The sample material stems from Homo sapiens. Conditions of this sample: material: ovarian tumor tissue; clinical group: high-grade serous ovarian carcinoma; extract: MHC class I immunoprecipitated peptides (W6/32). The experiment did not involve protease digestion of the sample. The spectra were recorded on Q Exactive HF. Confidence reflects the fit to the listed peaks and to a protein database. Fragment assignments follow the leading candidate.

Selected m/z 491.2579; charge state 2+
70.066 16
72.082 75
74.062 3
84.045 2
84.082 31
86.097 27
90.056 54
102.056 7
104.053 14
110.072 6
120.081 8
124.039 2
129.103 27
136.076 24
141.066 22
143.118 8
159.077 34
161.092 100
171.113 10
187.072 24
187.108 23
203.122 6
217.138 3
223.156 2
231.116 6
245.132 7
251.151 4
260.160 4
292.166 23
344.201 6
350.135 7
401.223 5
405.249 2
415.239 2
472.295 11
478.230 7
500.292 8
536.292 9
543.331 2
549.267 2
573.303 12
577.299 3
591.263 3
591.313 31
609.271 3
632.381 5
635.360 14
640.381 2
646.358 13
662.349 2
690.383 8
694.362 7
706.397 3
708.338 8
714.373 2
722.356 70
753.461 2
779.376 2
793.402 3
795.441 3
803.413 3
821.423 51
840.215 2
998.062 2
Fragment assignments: 161.09 y2, 72.08 V immonium, 722.36 b6, 90.06 y1, 821.42 b7, 159.08 a2, 591.31 b5, 84.08 K-NH3 immonium, 86.10 L/I immonium, 136.08 Y immonium, 187.07 b2, 292.17 internal YK, 104.05 M immonium, 573.30 b5-H2O, 472.30 internal KIMV, 171.11 internal VA, 536.29 internal YKIM, 143.12 internal VA-CO, 478.23 b4, 350.14 b3, 245.13 internal IM, 694.36 a6, 102.06 E immonium, 231.12 internal MV, 203.12 internal MV-CO, 344.20 internal IMV, 632.38 y6, 260.16 y3, 803.41 b7-H2O, 795.44 y7, 217.14 internal IM-CO, 405.25 internal YKI, 415.24 internal IMVA, 84.05 E-H2O immonium
Best hit: GEYKIMVAA
Probability correct: 99%
Modified residues: none | Explained intensity: 77% | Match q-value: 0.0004 | From protein: BOS complex subunit TMEM147 (TMEM147, Q9BVK8) | Organism: Homo sapiens | Residues the ladder does not order: G1-E2